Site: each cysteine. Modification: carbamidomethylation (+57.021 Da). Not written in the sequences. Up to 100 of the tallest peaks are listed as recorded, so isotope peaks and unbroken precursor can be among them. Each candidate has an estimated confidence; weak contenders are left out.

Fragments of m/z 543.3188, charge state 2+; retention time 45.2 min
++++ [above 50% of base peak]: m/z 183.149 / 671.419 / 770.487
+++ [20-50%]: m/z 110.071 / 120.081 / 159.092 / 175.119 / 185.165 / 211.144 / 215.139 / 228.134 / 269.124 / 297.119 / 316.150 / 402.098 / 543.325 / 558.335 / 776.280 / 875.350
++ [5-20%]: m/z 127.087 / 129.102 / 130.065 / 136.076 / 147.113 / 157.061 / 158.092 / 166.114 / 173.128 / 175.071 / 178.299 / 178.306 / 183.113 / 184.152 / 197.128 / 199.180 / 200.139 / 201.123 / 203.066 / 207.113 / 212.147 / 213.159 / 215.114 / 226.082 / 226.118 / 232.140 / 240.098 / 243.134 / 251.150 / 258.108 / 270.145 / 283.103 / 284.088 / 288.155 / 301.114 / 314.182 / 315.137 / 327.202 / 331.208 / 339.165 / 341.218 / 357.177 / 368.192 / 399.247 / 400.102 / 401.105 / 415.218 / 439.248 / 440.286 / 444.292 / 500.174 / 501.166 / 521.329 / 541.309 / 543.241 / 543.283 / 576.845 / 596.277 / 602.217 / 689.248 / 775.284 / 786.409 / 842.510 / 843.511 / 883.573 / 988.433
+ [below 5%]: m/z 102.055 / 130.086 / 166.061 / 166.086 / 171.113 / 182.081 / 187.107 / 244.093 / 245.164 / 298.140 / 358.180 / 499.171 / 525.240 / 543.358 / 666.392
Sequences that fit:
1. SDIVINLVGR: 99%
Modified residues: none
Cleavages seen: 8 of 9
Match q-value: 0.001
Specificity: one end was not made by the enzyme
Annotation: 175.119 y1, 232.140 y2, 331.208 y3, 444.292 y4, 558.335 y5, 671.419 y6, 770.487 y7, 883.573 y8, 203.066 b2, 316.150 b3, 415.218 b4, 158.092 y1-NH3, 215.114 y2-NH3, 314.182 y3-NH3, 541.309 y5-NH3, 298.140 b3-H2O, 175.071 a2, 288.155 a3, 327.202 VIN internal, 341.218 INL internal, 440.286 IVIN internal

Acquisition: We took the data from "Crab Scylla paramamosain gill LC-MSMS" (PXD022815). The sample originates from Scylla paramamosain. Digestion: trypsin. Fragmentation was carried out by HCD, with Orbitrap Fusion Lumos as the instrument.